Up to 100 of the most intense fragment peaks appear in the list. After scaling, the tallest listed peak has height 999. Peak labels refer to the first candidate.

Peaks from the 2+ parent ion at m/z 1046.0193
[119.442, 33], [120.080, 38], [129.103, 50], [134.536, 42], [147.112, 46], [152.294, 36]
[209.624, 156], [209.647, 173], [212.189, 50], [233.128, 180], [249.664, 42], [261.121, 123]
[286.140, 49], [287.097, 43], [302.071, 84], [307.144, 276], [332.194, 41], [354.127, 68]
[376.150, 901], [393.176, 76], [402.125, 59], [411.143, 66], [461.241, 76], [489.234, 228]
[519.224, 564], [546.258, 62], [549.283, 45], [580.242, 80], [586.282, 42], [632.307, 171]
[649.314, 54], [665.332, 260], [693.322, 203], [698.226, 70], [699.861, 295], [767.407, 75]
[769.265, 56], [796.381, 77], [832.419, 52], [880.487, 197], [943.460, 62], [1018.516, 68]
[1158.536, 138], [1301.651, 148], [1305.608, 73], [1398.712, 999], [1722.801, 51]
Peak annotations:
y(1)	147.112
y(2)	307.144
y(4)	519.224
y(5)	632.307
y(7)	832.419
y(9)	1018.516
y(11)	1301.651
y(12)	1398.712
y(12)^2	699.861
b(5)	580.242
b(6)	693.322
y(1)-H2O	129.103
a(6)	665.332
int PY-CO	233.128
int PY	261.121
int PYD	376.150
int PYDL	489.234
int PYDLP	586.282
imm. F	120.080
Peptide matches: {"GFPYDLPPWSVSILPDC[Carbamidomethyl]K": "99%"}
Calculated mass: 2090.0183 Da; Backbone bonds with an ion: 9 of 17; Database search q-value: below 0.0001; Residues the ladder does not order: G1-D5, P8-W9, S10-V11, S12-I13, P15-D16

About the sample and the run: This one is from Arabidopsis thaliana. Recorded for this sample: strain: Columbia-0; genotype: wild type. Digested with trypsin. Measured on Q Exactive HF (HCD).